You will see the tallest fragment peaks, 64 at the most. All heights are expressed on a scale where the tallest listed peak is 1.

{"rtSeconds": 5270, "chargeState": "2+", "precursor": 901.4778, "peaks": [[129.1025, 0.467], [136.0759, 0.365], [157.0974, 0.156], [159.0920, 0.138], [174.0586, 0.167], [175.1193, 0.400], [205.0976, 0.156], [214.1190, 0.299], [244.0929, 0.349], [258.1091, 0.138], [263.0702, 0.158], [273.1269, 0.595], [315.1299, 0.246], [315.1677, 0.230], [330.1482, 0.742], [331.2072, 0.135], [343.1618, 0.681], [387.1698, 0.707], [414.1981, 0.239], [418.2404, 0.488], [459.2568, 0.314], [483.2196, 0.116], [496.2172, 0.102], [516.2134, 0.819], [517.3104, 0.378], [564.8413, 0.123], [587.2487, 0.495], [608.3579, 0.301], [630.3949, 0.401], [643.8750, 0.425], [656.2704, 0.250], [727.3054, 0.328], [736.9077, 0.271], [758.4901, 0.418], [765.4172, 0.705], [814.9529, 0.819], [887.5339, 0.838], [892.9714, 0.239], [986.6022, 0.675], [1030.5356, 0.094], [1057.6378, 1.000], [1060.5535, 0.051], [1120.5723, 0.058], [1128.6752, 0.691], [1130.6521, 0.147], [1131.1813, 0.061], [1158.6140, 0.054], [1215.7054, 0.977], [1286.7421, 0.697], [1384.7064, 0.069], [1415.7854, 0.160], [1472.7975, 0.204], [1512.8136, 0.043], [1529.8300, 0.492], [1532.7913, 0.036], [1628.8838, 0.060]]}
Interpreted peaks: 175.1193 -> y1 +R; 331.2072 -> y3 +GV; 418.2404 -> y4 +S; 517.3104 -> y5 +V; 630.3949 -> y6 +L; 758.4901 -> y7 +K; 887.5339 -> y8 +E; 986.6022 -> y9 +V; 1057.6378 -> y10 +A; 1128.6752 -> y11 +A; 564.8413 -> y11²⁺; 1215.7054 -> y12 +S; 608.3579 -> y12²⁺; 1286.7421 -> y13 +A; 643.8750 -> y13²⁺; 1415.7854 -> y14 +E; 1472.7975 -> y15 +G; 736.9077 -> y15²⁺; 1529.8300 -> y16 +G; 765.4172 -> y16²⁺; 1628.8838 -> y17 +V; 814.9529 -> y17²⁺; 174.0586 -> b1 +[Acetyl]-M; 273.1269 -> b2 +V; 330.1482 -> b3 +G; 387.1698 -> b4 +G; 516.2134 -> b5 +E; 587.2487 -> b6 +A; 1384.7064 -> b14; 1512.8136 -> y16-NH3; 656.2704 -> b7-H2O; 727.3054 -> b8-H2O; 892.9714 -> parent-NH3²⁺; 129.1025 -> VG-CO internal; 157.0974 -> VG internal; 214.1190 -> VGG internal; 244.0929 -> GGE internal; 258.1091 -> GEA internal; 315.1299 -> GGEA internal; 343.1618 -> VGGE internal
Best match: [Acetyl]-MVGGEASAAVEKLVSGVR
Reliability: high, 99%
Mods: acetylation on the N-terminus
Molecular formula: C76H132N22O26S
Precursor mass error: +0.4 ppm
Explained intensity: 88%
Taxon: Mus musculus
Measured neutral mass: 1800.941 Da
Order not shown by the fragments: G16-V17

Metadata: Organism of origin: Mus musculus. Sample details: material: nuclear extract; extract: GFP-trap immunoprecipitate. Enzyme: trypsin. Instrument used: Q Exactive HF-X. Fragmentation used: HCD.